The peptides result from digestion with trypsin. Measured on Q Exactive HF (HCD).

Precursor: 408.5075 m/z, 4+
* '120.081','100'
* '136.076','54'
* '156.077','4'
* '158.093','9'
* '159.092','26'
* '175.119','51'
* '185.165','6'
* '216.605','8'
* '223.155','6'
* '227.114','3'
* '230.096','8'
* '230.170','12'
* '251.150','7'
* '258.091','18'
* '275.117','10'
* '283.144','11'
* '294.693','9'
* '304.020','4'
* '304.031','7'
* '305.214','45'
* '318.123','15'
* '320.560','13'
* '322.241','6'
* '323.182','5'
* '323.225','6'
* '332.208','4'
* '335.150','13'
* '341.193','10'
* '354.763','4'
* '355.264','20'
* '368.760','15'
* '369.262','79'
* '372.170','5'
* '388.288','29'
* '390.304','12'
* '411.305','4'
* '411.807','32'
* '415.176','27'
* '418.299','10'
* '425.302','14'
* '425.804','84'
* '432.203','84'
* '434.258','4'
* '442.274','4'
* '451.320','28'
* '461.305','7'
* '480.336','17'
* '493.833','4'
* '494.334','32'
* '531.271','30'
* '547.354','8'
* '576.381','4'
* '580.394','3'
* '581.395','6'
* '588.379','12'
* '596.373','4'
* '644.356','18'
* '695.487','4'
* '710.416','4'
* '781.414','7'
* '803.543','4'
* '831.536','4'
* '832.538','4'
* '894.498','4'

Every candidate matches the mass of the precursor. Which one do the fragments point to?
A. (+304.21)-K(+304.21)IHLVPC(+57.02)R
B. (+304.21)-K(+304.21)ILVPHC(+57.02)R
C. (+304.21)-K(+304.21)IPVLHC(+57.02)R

(+304.21)-K(+304.21)IHLVPC(+57.02)R, listed as A. Matched b and y fragment ions: 11 for A, 6 for B and 6 for C.

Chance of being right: 0.99
Peak assignments: {"158.09": "y1-17", "175.12": "y1", "216.61": "y3^2", "223.16": "IH-28 internal", "230.10": "PC(+57.02)-28 internal", "251.15": "IH internal", "258.09": "PC(+57.02) internal", "305.21": "cleaved tag", "318.12": "y2-17", "335.15": "y2", "369.26": "b1^2", "415.18": "y3-17", "425.80": "b2^2", "432.20": "y3", "494.33": "b3^2", "531.27": "y4", "644.36": "y5", "781.41": "y6", "894.50": "y7"}